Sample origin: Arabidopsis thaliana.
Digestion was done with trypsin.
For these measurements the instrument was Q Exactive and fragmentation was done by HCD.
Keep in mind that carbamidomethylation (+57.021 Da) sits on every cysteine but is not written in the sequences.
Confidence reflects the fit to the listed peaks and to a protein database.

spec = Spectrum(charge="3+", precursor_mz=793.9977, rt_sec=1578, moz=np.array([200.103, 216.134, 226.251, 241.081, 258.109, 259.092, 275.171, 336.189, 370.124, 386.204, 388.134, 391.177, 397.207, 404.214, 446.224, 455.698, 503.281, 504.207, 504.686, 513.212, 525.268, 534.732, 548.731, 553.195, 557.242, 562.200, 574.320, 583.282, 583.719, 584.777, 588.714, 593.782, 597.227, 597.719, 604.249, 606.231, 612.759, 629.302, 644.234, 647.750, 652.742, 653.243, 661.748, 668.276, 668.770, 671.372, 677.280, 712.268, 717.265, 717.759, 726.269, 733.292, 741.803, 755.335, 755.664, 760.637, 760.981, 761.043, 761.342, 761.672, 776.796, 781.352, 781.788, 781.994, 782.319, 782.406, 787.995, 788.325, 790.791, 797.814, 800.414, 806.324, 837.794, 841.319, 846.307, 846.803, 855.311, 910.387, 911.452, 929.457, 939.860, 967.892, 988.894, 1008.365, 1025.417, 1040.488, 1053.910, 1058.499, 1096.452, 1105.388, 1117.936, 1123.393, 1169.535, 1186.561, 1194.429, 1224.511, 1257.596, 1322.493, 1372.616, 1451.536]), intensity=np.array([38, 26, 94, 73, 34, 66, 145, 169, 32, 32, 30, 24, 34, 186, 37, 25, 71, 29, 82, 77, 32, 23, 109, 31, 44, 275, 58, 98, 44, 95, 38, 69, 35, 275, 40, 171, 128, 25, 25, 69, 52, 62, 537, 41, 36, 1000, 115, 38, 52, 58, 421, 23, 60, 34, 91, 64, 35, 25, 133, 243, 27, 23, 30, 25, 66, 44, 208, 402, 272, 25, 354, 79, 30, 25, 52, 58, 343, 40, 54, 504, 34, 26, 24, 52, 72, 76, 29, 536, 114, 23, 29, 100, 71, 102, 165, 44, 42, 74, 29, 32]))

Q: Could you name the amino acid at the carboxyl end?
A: The residue is lysine (K).

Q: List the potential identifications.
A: KSTEHS[Phospho]EEDAQEEEPAVEGAK
Confidence in the match: 0.99

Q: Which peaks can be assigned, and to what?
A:
671.372,y7
661.748,b11++
1058.499,y10
929.457,y9
726.269,b12++
788.325,prec-NH3+++
800.414,y8
855.311,b14++
562.200,b9++
597.719,b10++
790.791,b13++
761.672,prec-H3PO4+++ iso1
787.995,prec-H2O+++
404.214,y4
336.189,y7++
1194.429,b10
275.171,y3
761.342,prec-H3PO4+++
612.759,b11-H3PO4++
677.280,b12-H3PO4++
1096.452,b10-H3PO4
548.731,b10-H3PO4++
1186.561,y11
1123.393,b9
583.282,b5
584.777,y11-H2O++
504.686,b8++
806.324,b14-H3PO4++
513.212,b9-H3PO4++
1040.488,y10-H2O
1322.493,b11
241.081,int(EE-H2O)
1025.417,b9-H3PO4
503.281,y5
1169.535,y11-NH3
593.782,y11++
259.092,int(EE)
653.243,b11-H2O++ iso1
741.803,b13-H3PO4++
846.803,b14-NH3++
717.759,b12-NH3++
574.320,y6
911.452,y9-H2O
717.265,b12-H2O++
1008.365,b8
652.742,b11-H2O++
846.307,b14-H2O++
782.406,y8-H2O
1224.511,b11-H3PO4
1257.596,y12
910.387,b8-H3PO4
588.714,b10-H2O++
200.103,int(AQ)
446.224,b4
258.109,int(QE)
397.207,int(EPAV)
370.124,int(EEE-H2O)
525.268,int(PAVEGA)
386.204,y4-H2O
1451.536,b12
553.195,b9-H2O++
781.788,b13-H2O++
388.134,int(EEE)
1117.936,y20-NH3++
1372.616,y13
216.134,b2
967.892,y17++
455.698,b8-H3PO4++
629.302,y12++
391.177,b7-H3PO4++
988.894,b17++
781.352,b7-H3PO4
1105.388,b9-H2O

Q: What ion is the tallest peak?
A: The annotation at m/z 671.372 is y7, which stands for the last 7 residues (PAVEGAK), charge 1+.